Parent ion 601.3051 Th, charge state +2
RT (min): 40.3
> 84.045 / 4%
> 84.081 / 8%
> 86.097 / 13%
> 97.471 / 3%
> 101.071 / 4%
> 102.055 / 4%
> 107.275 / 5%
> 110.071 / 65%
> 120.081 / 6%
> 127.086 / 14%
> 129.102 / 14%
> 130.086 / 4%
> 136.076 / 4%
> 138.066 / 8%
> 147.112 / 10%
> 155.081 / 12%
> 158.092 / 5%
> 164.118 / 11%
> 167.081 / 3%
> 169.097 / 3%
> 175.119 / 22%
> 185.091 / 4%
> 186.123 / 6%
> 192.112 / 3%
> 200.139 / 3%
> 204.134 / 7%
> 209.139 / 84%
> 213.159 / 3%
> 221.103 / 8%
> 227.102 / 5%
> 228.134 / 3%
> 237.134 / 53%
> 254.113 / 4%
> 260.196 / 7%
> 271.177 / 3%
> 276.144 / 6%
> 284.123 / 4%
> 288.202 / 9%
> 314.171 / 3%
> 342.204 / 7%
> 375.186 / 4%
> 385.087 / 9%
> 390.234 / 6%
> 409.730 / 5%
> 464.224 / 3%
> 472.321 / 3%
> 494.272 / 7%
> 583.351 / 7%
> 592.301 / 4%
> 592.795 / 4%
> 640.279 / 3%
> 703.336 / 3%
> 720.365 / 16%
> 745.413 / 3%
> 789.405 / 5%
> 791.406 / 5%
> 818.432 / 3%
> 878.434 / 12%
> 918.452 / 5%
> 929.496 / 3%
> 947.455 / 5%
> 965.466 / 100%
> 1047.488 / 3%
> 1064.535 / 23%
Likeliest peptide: HVSSAPEFATR
Confidence: very likely
Molecular formula: C52H80N16O17 | Precursor mass error: +5.7 ppm | Bonds covered: 7 of 10 | Organism: Mus musculus | Observed mass: 1200.596 Da | Order taken from the database: P6-E7, F8-T10
Annotated peaks:
965.466: y9
209.139: a2
110.071: Imm-H
237.134: b2
1064.535: y10
175.119: y1
720.365: y6
878.434: y8
494.272: y4
120.081: Imm-F
791.406: y7
158.092: y1-NH3
947.455: y9-H2O
227.102: int(PE)
592.301: p-H2O^2+
102.055: Imm-E
84.045: Imm-E-H2O
464.224: b5-H2O
703.336: y6-NH3
169.097: int(AP)

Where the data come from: The biological source of the sample is Mus musculus. Experimental condition: genotype: wild type. The digest was prepared with trypsin. The measurements used Q Exactive Plus as the mass spectrometer and HCD for fragmentation.